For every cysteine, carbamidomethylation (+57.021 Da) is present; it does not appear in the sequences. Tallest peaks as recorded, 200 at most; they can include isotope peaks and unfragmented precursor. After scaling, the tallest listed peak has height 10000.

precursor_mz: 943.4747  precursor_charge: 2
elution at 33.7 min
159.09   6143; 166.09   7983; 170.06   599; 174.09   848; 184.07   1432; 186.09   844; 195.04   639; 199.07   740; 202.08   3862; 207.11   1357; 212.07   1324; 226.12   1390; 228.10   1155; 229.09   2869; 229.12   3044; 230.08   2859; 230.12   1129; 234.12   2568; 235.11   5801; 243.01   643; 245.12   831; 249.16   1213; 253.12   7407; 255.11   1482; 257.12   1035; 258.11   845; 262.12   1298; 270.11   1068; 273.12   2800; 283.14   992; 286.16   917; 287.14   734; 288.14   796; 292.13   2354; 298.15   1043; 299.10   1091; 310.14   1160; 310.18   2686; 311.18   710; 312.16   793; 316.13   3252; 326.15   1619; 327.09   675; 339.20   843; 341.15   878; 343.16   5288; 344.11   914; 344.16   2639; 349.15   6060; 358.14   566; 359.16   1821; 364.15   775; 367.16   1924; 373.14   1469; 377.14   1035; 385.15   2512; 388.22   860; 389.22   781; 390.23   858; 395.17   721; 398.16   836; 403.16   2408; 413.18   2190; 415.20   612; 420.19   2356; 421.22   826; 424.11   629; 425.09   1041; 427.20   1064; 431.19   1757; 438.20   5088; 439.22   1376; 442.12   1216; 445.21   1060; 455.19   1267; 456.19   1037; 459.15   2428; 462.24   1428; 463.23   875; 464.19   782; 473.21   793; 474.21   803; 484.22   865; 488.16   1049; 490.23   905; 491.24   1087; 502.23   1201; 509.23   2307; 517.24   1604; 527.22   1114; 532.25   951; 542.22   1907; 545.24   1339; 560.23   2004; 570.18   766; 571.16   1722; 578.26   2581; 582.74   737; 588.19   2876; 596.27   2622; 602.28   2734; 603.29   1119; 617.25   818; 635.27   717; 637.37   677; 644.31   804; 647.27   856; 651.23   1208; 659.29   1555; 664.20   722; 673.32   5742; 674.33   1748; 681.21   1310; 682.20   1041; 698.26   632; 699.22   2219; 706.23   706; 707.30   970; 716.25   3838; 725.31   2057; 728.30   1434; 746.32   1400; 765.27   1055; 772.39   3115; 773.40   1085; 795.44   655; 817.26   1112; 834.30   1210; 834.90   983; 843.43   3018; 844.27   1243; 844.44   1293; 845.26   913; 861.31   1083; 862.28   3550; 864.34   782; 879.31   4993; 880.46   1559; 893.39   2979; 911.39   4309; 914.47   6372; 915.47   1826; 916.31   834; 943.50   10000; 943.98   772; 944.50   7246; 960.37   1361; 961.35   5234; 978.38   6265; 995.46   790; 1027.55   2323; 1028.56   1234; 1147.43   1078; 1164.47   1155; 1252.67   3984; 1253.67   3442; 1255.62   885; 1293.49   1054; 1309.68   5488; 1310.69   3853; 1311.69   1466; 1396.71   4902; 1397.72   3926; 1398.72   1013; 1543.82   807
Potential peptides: {"LDNFSGPQIAAVAYEYK": "99%"}
Chemical formula: C87H128N20O27
Theoretical neutral mass: 1884.9258 Da
Mass error: +4.8 ppm
Stretches of unproven order: L1-D2, P7-Q8, Y16-K17
Identified fragments: 310.18 y2 | 439.22 y3 | 602.28 y4 | 673.32 y5 | 772.39 y6 | 843.43 y7 | 914.47 y8 | 1027.55 y9 | 1252.67 y11 | 1309.68 y12 | 1396.71 y13 | 229.12 b2 | 343.16 b3 | 490.23 b4 | 473.21 b4-NH3 | 560.23 b5-NH3 | 617.25 b6-NH3 | 283.14 internal-GPQ | 292.13 internal-FSG | 339.20 internal-PQI | 349.15 internal-NFS | 364.15 internal-AYE | 674.33 y5 M+1 | 773.40 y6 M+1 | 915.47 y8 M+1 | 1028.56 y9 M+1 | 1253.67 y11 M+1 | 1310.69 y12 M+1 | 1311.69 y12 M+2 | 1397.72 y13 M+1 | 1398.72 y13 M+2

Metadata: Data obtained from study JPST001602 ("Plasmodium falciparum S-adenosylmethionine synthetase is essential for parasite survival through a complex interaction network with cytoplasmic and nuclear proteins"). Digestion was done with trypsin. MS2 fragmentation method: HCD.